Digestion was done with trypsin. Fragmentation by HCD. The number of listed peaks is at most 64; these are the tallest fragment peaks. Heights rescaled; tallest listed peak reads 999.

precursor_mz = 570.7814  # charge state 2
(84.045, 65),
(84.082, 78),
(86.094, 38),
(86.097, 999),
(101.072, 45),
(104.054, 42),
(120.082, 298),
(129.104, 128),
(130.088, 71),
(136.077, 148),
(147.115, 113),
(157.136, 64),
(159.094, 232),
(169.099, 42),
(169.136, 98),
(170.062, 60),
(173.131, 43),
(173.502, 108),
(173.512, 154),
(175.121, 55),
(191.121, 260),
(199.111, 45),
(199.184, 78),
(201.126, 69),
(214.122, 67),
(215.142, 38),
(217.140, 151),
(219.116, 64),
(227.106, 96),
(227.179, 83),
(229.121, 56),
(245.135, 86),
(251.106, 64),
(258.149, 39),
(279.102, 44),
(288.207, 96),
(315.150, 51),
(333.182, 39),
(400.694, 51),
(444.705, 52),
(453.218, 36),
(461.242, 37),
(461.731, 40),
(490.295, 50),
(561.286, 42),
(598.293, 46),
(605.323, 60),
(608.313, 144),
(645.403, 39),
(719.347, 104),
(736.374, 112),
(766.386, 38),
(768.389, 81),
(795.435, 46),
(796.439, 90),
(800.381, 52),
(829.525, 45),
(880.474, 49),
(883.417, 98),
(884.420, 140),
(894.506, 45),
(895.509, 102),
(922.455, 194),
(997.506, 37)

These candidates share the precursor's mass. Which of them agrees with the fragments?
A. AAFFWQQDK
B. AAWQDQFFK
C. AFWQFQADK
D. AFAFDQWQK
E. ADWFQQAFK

Choice C (AFWQFQADK).

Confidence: very high
Assigned peaks:
84.045 → imm. Q-NH3
84.082 → imm. K-NH3
101.072 → imm. Q
120.082 → imm. F
129.104 → y1-H2O
130.088 → y1-NH3
147.115 → y1
159.094 → imm. W
191.121 → a2
219.116 → b2
333.182 → y3
453.218 → y7-NH3++
461.242 → y4
461.731 → y7++
608.313 → y5
719.347 → y6-NH3
736.374 → y6
922.455 → y7